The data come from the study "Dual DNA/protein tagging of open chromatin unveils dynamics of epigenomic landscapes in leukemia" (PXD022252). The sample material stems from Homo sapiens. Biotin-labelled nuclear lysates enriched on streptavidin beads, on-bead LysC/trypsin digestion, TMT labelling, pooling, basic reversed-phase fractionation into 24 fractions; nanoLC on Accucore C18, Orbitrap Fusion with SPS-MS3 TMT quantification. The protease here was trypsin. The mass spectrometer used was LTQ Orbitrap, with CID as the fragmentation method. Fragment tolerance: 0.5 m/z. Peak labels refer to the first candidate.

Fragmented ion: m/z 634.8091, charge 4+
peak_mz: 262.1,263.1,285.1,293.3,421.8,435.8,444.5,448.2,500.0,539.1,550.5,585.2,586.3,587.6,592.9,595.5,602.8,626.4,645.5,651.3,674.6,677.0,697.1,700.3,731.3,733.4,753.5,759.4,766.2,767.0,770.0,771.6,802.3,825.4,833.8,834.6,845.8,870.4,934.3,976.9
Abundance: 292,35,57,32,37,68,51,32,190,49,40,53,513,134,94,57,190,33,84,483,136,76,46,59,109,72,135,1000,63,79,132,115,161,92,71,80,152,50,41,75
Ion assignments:
262.1 y2 +SR
448.2 y4 +AD
585.2 y5 +H
293.3 y5++
700.3 y6 +D
771.6 y7 +A
934.3 y8 +Y
539.1 y10++ +AA
595.5 y11++ +L
677.0 y12++ +Y
770.0 y13++ +W
833.8 y14++ +Q
651.3 y16+++ +FH
586.3 b3 +(tmt)-LQD
733.4 b4 +F
870.4 b5 +H
435.8 b5++
500.0 b6++ +Q
592.9 b7++ +W
674.6 b8++ +Y
731.3 b9++ +L
802.3 b11++ +AA
759.4 b17+++
825.4 y14-NH3++ or y14-H2O++
Candidates:
1) (tmt)-LQDFHQWYLAAYADHADSR, 99%
Mods: a TMT 6/10/11-plex tag on the N-terminus
Precursor error: -2.4 ppm
Explained intensity: 76%
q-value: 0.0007
Protein match: Condensin-2 complex subunit H2 (NCAPH2, Q6IBW4)
Residues: 359-377
Precursor neutral mass: 2535.207 Da
Residues the ladder does not order: L1-D3, A16-D17, S18-R19